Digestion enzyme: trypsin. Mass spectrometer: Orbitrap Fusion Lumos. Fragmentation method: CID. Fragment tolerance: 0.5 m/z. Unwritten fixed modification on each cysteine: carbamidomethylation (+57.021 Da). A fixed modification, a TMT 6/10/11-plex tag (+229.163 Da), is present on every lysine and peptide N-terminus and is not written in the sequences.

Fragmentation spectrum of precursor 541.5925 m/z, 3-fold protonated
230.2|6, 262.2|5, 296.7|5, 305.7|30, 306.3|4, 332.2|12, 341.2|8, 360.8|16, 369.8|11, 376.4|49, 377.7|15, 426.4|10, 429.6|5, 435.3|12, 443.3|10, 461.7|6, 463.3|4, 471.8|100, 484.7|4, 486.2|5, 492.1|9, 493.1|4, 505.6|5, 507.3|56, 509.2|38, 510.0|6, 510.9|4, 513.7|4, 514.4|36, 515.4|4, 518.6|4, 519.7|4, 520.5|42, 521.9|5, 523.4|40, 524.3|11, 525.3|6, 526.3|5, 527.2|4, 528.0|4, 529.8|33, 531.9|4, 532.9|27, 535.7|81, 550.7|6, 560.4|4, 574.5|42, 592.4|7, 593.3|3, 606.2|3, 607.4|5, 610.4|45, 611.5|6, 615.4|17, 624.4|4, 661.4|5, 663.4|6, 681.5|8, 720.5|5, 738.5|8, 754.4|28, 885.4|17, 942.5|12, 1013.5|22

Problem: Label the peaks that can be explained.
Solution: {"y2²⁺": 262.2, "y3²⁺": 305.7, "y4²⁺": 341.2, "y5-H2O²⁺": 360.8, "y5²⁺": 369.8, "y1": 376.4, "b4²⁺": 377.7, "y6-H2O²⁺": 426.4, "y6²⁺": 435.3, "b5²⁺": 443.3, "b6²⁺": 471.8, "b7²⁺": 507.3, "y7²⁺": 509.2, "y2": 523.4, "y2 M+1": 524.3, "precursor-H2O³⁺": 535.7, "y3-H2O": 592.4, "y3-H2O M+1": 593.3, "b3": 607.4, "y3": 610.4, "y3 M+1": 611.5, "b9-H2O²⁺": 615.4, "b9²⁺": 624.4, "y4-H2O": 663.4, "y4": 681.5, "y5-H2O": 720.5, "y5": 738.5, "b4": 754.4, "b5": 885.4, "b6": 942.5, "b7": 1013.5}

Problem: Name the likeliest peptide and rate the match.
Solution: DDFM[+15.9949]MGASM[+15.9949]K
P(correct): 99%

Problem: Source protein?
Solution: RRP15-like protein (RRP15, Q9Y3B9), residues 251 to 260.